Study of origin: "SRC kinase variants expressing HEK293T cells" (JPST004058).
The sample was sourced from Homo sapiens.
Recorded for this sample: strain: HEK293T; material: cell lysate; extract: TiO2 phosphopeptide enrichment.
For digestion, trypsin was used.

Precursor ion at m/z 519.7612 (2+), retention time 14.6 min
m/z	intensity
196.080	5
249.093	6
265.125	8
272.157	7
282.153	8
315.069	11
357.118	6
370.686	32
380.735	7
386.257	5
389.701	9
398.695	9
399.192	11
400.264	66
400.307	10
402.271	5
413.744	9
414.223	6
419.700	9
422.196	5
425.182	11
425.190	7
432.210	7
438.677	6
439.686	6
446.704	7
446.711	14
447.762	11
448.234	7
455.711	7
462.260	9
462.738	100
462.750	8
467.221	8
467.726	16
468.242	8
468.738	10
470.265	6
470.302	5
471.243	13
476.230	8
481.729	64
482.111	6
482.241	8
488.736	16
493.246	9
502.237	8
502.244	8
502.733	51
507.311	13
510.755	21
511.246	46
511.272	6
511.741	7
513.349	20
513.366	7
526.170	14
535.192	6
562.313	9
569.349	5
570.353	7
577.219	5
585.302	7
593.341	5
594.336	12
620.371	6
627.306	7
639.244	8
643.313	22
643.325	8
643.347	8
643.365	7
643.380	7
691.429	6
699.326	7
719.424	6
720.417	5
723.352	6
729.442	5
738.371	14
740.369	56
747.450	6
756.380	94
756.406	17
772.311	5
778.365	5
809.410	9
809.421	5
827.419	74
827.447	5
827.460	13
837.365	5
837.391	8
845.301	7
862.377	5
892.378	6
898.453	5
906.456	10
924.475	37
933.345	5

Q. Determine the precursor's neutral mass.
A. The value is 1037.508 Da, the product of (m/z − 1.00728) and 2.

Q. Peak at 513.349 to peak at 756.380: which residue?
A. The distance between the peaks is 243.031, which fits the residue mass of tyrosine (Y) with phosphorylation, 243.030.

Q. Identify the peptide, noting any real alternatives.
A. NPAY[Phospho]IPRK
Posterior probability: 99%

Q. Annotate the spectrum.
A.
y(3) 400.264
y(4) 513.349
y(5) 756.380
y(6) 827.419
y(7) 924.475
y(7)²⁺ 462.738
b(4) 526.170
b(5) 639.244
b(7)²⁺ 446.711
b(3)-H2O 265.125
precursor-H2O²⁺ 510.755
precursor-NH3²⁺ 511.246
int(PAY[Phospho]IPR) 778.365

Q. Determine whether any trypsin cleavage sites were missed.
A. The number of missed sites is 1: after R7.

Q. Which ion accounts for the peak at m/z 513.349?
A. The peak at m/z 513.349 comes from y(4), that is, the last 4 residues (IPRK), charge 1+.

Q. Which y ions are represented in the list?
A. y3, y4, y5, y6 and y7.

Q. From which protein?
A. Protein CASC3 (CASC3, O15234), residues 178 to 185.